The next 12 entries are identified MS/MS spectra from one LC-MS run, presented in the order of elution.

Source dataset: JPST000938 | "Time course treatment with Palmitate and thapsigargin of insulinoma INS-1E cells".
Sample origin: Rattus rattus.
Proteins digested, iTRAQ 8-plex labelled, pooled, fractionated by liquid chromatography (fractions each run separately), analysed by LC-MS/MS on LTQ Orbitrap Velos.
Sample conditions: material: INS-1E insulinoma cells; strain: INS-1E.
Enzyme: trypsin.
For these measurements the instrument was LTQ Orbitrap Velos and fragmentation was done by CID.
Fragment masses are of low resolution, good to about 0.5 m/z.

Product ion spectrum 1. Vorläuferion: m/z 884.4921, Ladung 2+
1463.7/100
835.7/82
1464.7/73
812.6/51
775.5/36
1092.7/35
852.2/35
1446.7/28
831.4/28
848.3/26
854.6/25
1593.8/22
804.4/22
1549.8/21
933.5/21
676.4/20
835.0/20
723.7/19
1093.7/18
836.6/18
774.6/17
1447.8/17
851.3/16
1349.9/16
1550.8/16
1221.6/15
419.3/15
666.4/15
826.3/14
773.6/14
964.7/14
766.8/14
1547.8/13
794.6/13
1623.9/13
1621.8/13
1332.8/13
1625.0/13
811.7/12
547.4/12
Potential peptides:
- [iTRAQ8plex]-NQEQEK[iTRAQ8plex]VER: very strong, 99%
Monoisotopic mass: 1766.9736 Da
Backbone bonds with an ion: 6 of 8
Residues the ladder does not order: K6-E8
Fragment matches:
419.3 b1
547.4 b2
666.4 y8-H2O^2+
676.4 b3
804.4 b4
835.7 y4
836.6 y4 M+1
933.5 b5
964.7 y5
1092.7 y6
1093.7 y6 M+1
1221.6 y7
1332.8 y8-NH3
1349.9 y8
1446.7 b7-H2O
1447.8 b7-H2O M+1
1593.8 b8

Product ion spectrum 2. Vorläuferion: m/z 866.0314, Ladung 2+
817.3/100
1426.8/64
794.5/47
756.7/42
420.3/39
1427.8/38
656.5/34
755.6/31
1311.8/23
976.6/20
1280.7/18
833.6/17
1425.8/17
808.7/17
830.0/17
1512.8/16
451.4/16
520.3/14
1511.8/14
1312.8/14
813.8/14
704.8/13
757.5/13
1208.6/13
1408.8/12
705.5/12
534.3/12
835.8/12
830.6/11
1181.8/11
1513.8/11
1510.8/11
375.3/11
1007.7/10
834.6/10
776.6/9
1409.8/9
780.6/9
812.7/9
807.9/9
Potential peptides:
- [iTRAQ8plex]-DASGNK[iTRAQ8plex]VK[iTRAQ8plex]: strong, 90%
Monoisotopic mass: 1730.0455 Da
Backbone bonds with an ion: 3 of 7
Protein: Phosphoglycerate kinase 1 (Pgk1, P16617)
Location: 134-141
Residues the ladder does not order: A2-K6
Fragment matches:
420.3 b1
451.4 y1
656.5 y7^2+
1181.8 b6
1280.7 b7
1311.8 y7
1312.8 y7 M+1

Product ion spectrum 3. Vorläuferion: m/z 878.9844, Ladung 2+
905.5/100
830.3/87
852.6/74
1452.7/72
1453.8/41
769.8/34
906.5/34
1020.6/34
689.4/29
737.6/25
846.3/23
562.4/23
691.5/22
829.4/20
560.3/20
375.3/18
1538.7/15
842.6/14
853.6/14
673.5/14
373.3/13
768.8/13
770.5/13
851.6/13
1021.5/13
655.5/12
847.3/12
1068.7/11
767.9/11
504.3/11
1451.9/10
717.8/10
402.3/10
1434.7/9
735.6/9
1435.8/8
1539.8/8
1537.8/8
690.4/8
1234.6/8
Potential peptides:
- [iTRAQ8plex]-K[iTRAQ8plex]DSETGENIR: very strong, 99%
Monoisotopic mass: 1755.9576 Da
Backbone bonds with an ion: 5 of 9
Protein: Stress-70 protein, mitochondrial (Hspa9, P48721)
Location: 625-634
Residues the ladder does not order: S3-E4, T5-E7, I9-R10
Fragment matches:
402.3 y3
689.4 y6
690.4 y6 M+1
735.6 b8^2+
737.6 b1
852.6 b2
853.6 b2 M+1
905.5 y8
906.5 y8 M+1
1020.6 y9
1021.5 y9 M+1
1068.7 b4
1451.9 b8-H2O
1452.7 b8-NH3
1453.8 b8-NH3 M+1

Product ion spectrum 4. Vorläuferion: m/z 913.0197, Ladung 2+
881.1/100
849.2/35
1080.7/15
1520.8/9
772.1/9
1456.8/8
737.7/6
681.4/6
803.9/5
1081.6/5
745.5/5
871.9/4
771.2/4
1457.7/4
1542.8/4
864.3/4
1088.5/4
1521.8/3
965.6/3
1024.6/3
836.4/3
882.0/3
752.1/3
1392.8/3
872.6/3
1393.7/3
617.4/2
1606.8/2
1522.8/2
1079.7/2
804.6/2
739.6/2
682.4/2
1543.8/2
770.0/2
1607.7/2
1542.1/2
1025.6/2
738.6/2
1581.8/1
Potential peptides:
- [iTRAQ8plex]-K[iTRAQ8plex]VEDM[Oxidation]M[Oxidation]K[iTRAQ8plex]: strong, 90%
Monoisotopic mass: 1824.0253 Da
Backbone bonds with an ion: 3 of 6
Protein: Elongation factor 2 (Eef2, P05197)
Location: 252-258
Residues the ladder does not order: V2-E3, M5-K7
Fragment matches:
737.7 b1
738.6 b1 M+1
745.5 y3
965.6 b3
1080.7 b4
1081.6 b4 M+1
1088.5 y6

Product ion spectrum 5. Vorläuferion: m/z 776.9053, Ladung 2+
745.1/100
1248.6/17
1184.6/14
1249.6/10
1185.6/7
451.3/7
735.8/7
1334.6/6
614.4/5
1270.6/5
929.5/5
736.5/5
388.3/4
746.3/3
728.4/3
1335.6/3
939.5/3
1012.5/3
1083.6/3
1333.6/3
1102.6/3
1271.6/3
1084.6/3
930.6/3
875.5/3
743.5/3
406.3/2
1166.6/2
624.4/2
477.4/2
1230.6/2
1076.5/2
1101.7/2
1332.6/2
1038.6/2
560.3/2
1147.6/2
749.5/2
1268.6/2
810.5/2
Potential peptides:
- [iTRAQ8plex]-TAM[Oxidation]GEEYK[iTRAQ8plex]: strong, 90%
Monoisotopic mass: 1551.8064 Da
Backbone bonds with an ion: 6 of 7
Residues the ladder does not order: G4-E5
Fragment matches:
406.3 b1
451.3 y1
477.4 b2
614.4 y2
624.4 b3
743.5 y3
810.5 b5
929.5 y5
930.6 y5 M+1
939.5 b6
1076.5 y6
1102.6 b7
1147.6 y7

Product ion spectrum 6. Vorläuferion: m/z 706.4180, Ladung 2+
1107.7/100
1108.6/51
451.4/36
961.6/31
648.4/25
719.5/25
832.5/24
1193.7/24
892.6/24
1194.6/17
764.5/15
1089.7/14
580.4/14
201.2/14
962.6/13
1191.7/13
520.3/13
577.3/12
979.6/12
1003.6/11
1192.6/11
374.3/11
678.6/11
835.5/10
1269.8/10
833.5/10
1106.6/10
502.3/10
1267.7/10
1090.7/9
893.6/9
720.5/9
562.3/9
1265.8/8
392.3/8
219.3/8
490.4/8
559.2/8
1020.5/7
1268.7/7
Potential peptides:
- [iTRAQ8plex]-SQGAALEK[iTRAQ8plex]: very strong, 99%
Monoisotopic mass: 1410.8292 Da
Backbone bonds with an ion: 7 of 7
Protein: Malate dehydrogenase, cytoplasmic (Mdh1, O88989)
Location: 111-118
Residues the ladder does not order: none
Fragment matches:
392.3 b1
451.4 y1
502.3 b2-H2O
520.3 b2
559.2 b3-H2O
562.3 y2-H2O
577.3 b3
580.4 y2
648.4 b4
719.5 b5
720.5 b5 M+1
764.5 y4
832.5 b6
833.5 b6 M+1
835.5 y5
892.6 y6
893.6 y6 M+1
961.6 b7
962.6 b7 M+1
1003.6 y7-NH3
1020.5 y7

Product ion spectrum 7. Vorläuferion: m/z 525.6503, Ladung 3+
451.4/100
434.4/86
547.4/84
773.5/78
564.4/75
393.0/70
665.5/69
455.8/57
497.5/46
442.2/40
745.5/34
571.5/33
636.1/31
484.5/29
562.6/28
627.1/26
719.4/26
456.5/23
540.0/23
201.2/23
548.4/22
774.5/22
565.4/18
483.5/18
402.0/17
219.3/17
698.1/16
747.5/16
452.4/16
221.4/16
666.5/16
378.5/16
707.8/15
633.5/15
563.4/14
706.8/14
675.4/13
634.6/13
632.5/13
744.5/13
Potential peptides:
- [iTRAQ8plex]-ELPEHTLK[iTRAQ8plex]: very strong, 99%
Monoisotopic mass: 1573.9289 Da
Backbone bonds with an ion: 6 of 7
Protein: Vitamin D-binding protein (Gc, P04276)
Location: 277-284
Residues the ladder does not order: P3-E4
Fragment matches:
378.5 b4-H2O^2+
402.0 y4^2+
434.4 b1
451.4 y1
452.4 y1 M+1
455.8 b5^2+
497.5 b6-H2O^2+
547.4 b2
548.4 b2 M+1
564.4 y2
565.4 y2 M+1
571.5 y7^2+
665.5 y3
666.5 y3 M+1
773.5 b4
774.5 b4 M+1

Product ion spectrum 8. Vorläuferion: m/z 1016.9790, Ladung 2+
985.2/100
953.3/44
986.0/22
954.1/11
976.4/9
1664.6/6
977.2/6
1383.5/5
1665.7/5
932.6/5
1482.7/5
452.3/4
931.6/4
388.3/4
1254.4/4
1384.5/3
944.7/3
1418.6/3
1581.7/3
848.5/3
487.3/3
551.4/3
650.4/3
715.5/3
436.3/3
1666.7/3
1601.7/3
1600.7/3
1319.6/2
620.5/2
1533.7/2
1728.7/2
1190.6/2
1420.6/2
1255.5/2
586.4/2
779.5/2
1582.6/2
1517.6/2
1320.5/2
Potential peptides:
- [iTRAQ8plex]-M[Oxidation]VVEC[Carbamidomethyl]VM[Oxidation]NNAIC[Carbamidomethyl]TR: strong, 90%
Monoisotopic mass: 2031.9517 Da
Backbone bonds with an ion: 7 of 13
Protein: Fatty acid-binding protein 5 (Fabp5, P55053)
Location: 116-129
Residues the ladder does not order: C5-M7, A10-I11, C12-R14
Fragment matches:
436.3 y3
452.3 b1
551.4 b2
620.5 y5
650.4 b3
779.5 b4
848.5 y7
1254.4 y10
1255.5 y10 M+1
1383.5 y11
1384.5 y11 M+1
1482.7 y12
1581.7 y13
1582.6 y13 M+1

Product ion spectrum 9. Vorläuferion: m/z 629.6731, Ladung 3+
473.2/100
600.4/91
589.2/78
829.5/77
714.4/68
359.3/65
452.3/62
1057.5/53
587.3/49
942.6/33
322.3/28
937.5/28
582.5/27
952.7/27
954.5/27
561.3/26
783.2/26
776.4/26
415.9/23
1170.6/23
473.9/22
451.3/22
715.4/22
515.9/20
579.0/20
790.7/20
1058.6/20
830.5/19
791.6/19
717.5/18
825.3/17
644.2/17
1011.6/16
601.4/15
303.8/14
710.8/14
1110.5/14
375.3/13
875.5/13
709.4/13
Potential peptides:
- [iTRAQ8plex]-FHQLDIDNPQSIR: very strong, 99%
Monoisotopic mass: 1885.9953 Da
Backbone bonds with an ion: 9 of 12
Residues the ladder does not order: P9-Q10, S11-R13
Fragment matches:
359.3 b3^2+
375.3 y3
415.9 b4^2+
452.3 b1
473.2 b5^2+
561.3 a2
587.3 b7^2+
589.2 b2
600.4 y5
601.4 y5 M+1
709.4 y12-H2O^2+
714.4 y6
715.4 y6 M+1
717.5 b3
829.5 y7
942.6 y8
1057.5 y9
1170.6 y10

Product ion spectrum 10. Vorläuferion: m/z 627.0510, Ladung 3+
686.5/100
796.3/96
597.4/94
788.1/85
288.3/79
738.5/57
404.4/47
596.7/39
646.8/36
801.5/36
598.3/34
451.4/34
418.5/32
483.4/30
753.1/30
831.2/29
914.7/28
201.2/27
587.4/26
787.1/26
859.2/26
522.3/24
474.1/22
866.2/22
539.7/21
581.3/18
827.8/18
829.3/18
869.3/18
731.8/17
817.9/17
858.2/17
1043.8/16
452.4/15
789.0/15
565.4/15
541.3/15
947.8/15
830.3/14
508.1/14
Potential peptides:
- [iTRAQ8plex]-VK[iTRAQ8plex]ELDVLGELR: very strong, 99%
Monoisotopic mass: 1878.1400 Da
Backbone bonds with an ion: 7 of 10
Protein: Golgin B1 (Golgb1, G3V6A8)
Location: 745-755
Residues the ladder does not order: L7-E9, L10-R11
Fragment matches:
288.3 y2
404.4 b1
483.4 b3^2+
522.3 y9^2+
587.4 y5
597.4 b5^2+
646.8 b6^2+
686.5 y6
738.5 y10^2+
796.3 b9^2+
801.5 y7
914.7 y8
1043.8 y9

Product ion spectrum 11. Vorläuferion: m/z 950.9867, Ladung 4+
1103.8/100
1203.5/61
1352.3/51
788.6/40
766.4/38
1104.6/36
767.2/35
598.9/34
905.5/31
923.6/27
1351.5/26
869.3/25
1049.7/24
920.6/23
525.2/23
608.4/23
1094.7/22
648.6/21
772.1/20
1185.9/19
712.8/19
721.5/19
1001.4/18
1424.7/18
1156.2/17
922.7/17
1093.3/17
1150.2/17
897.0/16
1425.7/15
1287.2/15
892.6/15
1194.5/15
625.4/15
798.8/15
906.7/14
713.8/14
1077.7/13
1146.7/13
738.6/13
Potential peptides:
- [iTRAQ8plex]-RSENEEFVEVGRLGPSDYFGEIALLM[Oxidation]NRPR: strong, 90%
Monoisotopic mass: 3799.9259 Da
Backbone bonds with an ion: 7 of 29
Residues the ladder does not order: R1-E5, V10-D17, Y18-G20, E21-R30
Fragment matches:
598.9 b7^2+
648.6 b8^2+
712.8 b9^2+
798.8 y13^2+
869.3 b12^2+ or y23^3+
892.6 a5
920.6 b5
1049.7 b6
1094.7 b17-H2O^2+
1103.8 b17^2+
1287.2 b20^2+
1424.7 b9
1425.7 b9 M+1

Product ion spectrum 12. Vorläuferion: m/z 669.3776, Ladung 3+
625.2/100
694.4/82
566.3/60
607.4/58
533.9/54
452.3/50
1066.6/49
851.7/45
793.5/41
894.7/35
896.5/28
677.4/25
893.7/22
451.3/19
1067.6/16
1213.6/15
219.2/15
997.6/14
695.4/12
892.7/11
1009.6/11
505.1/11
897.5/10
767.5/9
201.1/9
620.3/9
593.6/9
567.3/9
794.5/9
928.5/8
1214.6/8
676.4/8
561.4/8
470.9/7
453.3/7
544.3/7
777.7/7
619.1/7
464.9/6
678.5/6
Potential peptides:
- [iTRAQ8plex]-FPAFELGFVQK[iTRAQ8plex]D: very strong, 99%
Monoisotopic mass: 2005.1134 Da
Backbone bonds with an ion: 8 of 11
Protein: LanC like glutathione S-transferase 2 (Lancl2, A0ABK0LJ32)
Location: 503-514
Residues the ladder does not order: P2-F4, K11-D12
Fragment matches:
452.3 b1
453.3 b1 M+1
470.9 y5^2+
505.1 b6^2+
533.9 b7^2+
566.3 y2
567.3 y2 M+1
607.4 b8^2+
620.3 b3 or y8^2+
676.4 y3-H2O
677.4 y3-NH3
678.5 y3-NH3 M+1
694.4 y3
695.4 y3 M+1
767.5 b4
793.5 y4
794.5 y4 M+1
896.5 b5
897.5 b5 M+1
997.6 y6
1009.6 b6
1066.6 b7
1067.6 b7 M+1
1213.6 b8
1214.6 b8 M+1